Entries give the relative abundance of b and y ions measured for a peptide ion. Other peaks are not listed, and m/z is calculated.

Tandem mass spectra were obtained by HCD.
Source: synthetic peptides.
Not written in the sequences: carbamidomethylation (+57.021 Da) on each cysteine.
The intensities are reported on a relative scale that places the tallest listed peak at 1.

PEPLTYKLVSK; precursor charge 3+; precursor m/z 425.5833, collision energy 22
147.113 : 0.050 (y1)
227.103 : 0.300 (b2)
234.145 : 0.050 (y2)
333.213 : 0.030 (y3)
369.231 : 0.010 (y6^2)
419.755 : 0.020 (y7^2)
437.239 : 0.030 (b4)
446.297 : 0.090 (y4)
476.297 : 0.020 (y8^2)
524.824 : 1.000 (y9^2)
538.287 : 0.030 (b5)
574.392 : 0.030 (y5)
589.345 : 0.080 (y10^2)
701.350 : 0.030 (b6)
737.456 : 0.040 (y6)
838.503 : 0.070 (y7)

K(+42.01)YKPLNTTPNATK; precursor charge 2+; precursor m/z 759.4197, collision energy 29
147.113 : 0.060 (y1)
248.160 : 0.070 (y2)
319.198 : 0.030 (y3)
334.176 : 0.370 (b2)
462.271 : 0.120 (b3)
530.293 : 0.340 (y5)
592.835 : 0.360 (y11^2)
631.341 : 0.030 (y6)
635.843 : 0.020 (b11^2)
672.408 : 0.030 (b5)
686.367 : 0.020 (b12^2)
732.389 : 0.030 (y7)
846.432 : 0.080 (y8)
959.516 : 0.020 (y9)
988.546 : 0.210 (b8)
1056.568 : 1.000 (y10)
1184.663 : 0.130 (y11)
1270.679 : 0.020 (b11)

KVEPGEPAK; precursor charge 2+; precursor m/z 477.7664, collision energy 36
147.113 : 0.270 (y1)
218.150 : 0.120 (y2)
228.171 : 0.030 (b2)
315.203 : 1.000 (y3)
357.213 : 0.100 (b3)
444.245 : 0.030 (y4)
501.267 : 0.110 (y5)
598.320 : 0.840 (y6)
640.330 : 0.160 (b6)
727.362 : 0.230 (y7)
826.430 : 0.150 (y8)

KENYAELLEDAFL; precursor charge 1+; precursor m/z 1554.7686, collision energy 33
258.145 : 0.140 (b2)
279.170 : 0.030 (y2)
372.188 : 0.130 (b3)
535.251 : 0.190 (b4)
606.288 : 0.440 (b5)
735.331 : 0.710 (b6)
848.415 : 1.000 (b7)
961.499 : 0.750 (b8)
1090.542 : 0.480 (b9)
1205.568 : 0.510 (b10)
1276.606 : 0.350 (b11)
1423.674 : 0.130 (b12)

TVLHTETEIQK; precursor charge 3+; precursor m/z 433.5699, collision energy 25
147.113 : 0.060 (y1)
201.123 : 0.190 (b2)
275.171 : 0.040 (y2)
341.182 : 0.010 (b6^2)
388.255 : 0.060 (y3)
451.266 : 0.020 (b4)
493.251 : 0.310 (y8^2)
517.298 : 0.040 (y4)
549.793 : 1.000 (y9^2)
599.327 : 0.280 (y10^2)
618.346 : 0.080 (y5)
681.357 : 0.010 (b6)
747.388 : 0.050 (y6)
848.436 : 0.280 (y7)
911.447 : 0.020 (b8)
985.495 : 0.010 (y8)

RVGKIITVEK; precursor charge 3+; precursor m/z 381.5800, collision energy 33
147.113 : 0.260 (y1)
221.150 : 0.030 (b4^2)
256.177 : 0.050 (b2)
276.155 : 0.370 (y2)
277.692 : 0.210 (b5^2)
295.181 : 0.030 (y5^2)
313.198 : 0.200 (b3)
334.234 : 0.030 (b6^2)
375.224 : 0.200 (y3)
441.293 : 1.000 (b4)
476.271 : 0.450 (y4)
554.377 : 0.280 (b5)
589.356 : 0.280 (y5)
667.461 : 0.030 (b6)
702.440 : 0.050 (y6)

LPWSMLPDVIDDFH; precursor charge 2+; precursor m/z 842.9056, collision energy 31
156.077 : 0.770 (y1)
211.144 : 0.220 (b2)
303.145 : 0.350 (y2)
397.223 : 0.110 (b3)
418.172 : 0.180 (y3)
533.199 : 0.230 (y4)
615.296 : 0.310 (b5)
646.283 : 0.140 (y5)
728.380 : 0.190 (b6)
737.837 : 0.040 (y12^2)
745.352 : 0.130 (y6)
786.364 : 0.220 (y13^2)
860.378 : 0.050 (y7)
957.431 : 1.000 (y8)
1039.528 : 0.080 (b9)
1070.515 : 0.230 (y9)
1201.556 : 0.140 (y10)
1288.588 : 0.280 (y11)
1474.667 : 0.150 (y12)

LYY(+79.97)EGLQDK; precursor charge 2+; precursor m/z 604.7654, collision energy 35
147.113 : 0.350 (y1)
262.140 : 0.410 (y2)
277.155 : 0.320 (b2)
390.198 : 0.360 (y3)
503.282 : 0.150 (y4)
520.184 : 0.240 (b3)
548.223 : 0.210 (y8^2)
560.304 : 0.740 (y5)
649.227 : 0.020 (b4)
689.346 : 0.560 (y6)
706.248 : 0.130 (b5)
932.376 : 1.000 (y7)
1095.439 : 0.460 (y8)

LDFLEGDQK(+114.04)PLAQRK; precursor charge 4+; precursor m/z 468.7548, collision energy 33
147.113 : 0.070 (y1)
229.118 : 0.170 (b2)
303.214 : 0.050 (y2)
356.727 : 0.100 (y6^2)
376.187 : 0.200 (b3)
431.272 : 0.100 (y3)
477.796 : 0.120 (y7^2)
489.271 : 0.040 (b4)
502.310 : 0.230 (y4)
541.825 : 0.100 (y8^2)
599.339 : 0.090 (y9^2)
615.394 : 0.090 (y5)
627.849 : 0.450 (y10^2)
692.371 : 0.480 (y11^2)
712.446 : 1.000 (y6)
748.913 : 0.290 (y12^2)
954.584 : 0.100 (y7)

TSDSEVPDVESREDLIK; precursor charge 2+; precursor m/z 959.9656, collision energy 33
147.113 : 0.140 (y1)
189.087 : 0.080 (b2)
260.197 : 0.090 (y2)
304.114 : 0.140 (b3)
373.281 : 0.080 (y3)
391.146 : 0.110 (b4)
488.308 : 0.020 (y4)
520.189 : 0.350 (b5)
544.801 : 0.020 (y9^2)
617.350 : 0.010 (y5)
619.257 : 0.140 (b6)
650.841 : 0.220 (y11^2)
700.375 : 0.080 (y12^2)
716.310 : 0.030 (b7)
773.452 : 0.010 (y6)
773.829 : 0.020 (b14^2)
808.412 : 0.070 (y14^2)
831.337 : 0.020 (b8)
860.484 : 0.130 (y7)
865.926 : 0.020 (y15^2)
930.405 : 0.020 (b9)
989.526 : 0.080 (y8)
1088.595 : 0.170 (y9)
1203.622 : 0.050 (y10)
1300.674 : 1.000 (y11)
1399.743 : 0.070 (y12)
1546.650 : 0.030 (b14)

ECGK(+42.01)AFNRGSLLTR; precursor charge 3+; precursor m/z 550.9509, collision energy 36
175.119 : 0.130 (y1)
276.167 : 0.010 (y2)
290.081 : 0.030 (b2)
389.251 : 0.040 (y3)
401.748 : 0.030 (y7^2)
458.770 : 0.140 (y8^2)
502.335 : 0.020 (y4)
532.304 : 0.440 (y9^2)
567.823 : 0.930 (y10^2)
589.367 : 0.010 (y5)
646.388 : 0.100 (y6)
652.875 : 0.200 (y11^2)
681.386 : 1.000 (y12^2)
688.343 : 0.010 (b12^2)
761.401 : 0.130 (y13^2)